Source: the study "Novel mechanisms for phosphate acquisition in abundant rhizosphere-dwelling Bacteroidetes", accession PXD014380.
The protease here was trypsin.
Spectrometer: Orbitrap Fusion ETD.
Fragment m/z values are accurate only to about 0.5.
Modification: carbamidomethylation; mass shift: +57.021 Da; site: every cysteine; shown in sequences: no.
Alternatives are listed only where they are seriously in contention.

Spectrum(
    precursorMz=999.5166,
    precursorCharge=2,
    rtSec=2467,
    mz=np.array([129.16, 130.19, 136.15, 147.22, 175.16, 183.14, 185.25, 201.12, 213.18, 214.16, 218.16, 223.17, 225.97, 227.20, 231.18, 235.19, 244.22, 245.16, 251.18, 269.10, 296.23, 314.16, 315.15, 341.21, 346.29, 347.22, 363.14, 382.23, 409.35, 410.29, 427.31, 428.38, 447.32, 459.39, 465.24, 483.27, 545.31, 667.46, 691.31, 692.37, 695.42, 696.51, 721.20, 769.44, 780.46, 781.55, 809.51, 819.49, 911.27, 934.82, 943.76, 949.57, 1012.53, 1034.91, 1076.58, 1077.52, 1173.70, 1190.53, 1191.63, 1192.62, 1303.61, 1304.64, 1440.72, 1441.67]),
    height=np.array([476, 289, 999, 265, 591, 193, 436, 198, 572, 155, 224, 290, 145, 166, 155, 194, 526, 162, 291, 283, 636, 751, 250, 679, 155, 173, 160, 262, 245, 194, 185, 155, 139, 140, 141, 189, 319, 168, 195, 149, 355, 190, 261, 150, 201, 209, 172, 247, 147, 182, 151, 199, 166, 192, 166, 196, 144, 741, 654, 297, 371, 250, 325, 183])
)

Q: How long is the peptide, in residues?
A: Number of residues: 17.

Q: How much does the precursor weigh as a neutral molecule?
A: It comes to 1997.019 Da, via (m/z − 1.00728) × 2.

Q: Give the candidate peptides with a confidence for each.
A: IVTLMHINQENCGTLVR - 99%

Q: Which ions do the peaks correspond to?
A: y_1 (175.16), a_2 (185.25), b_2 (213.18), b_3-H2O (296.23), b_3 (314.16), b_4-H2O (409.35), b_4 (427.31), y_5 (545.31), a_6 (667.46), b_6 (695.42), b_6 isotope (696.51), a_7 (780.46), y_7 (819.49), y_9 (1076.58), y_10 (1190.53), y_10 isotope (1191.63), y_11 (1303.61), y_11 isotope (1304.64), y_12 (1440.72), y_12 isotope (1441.67)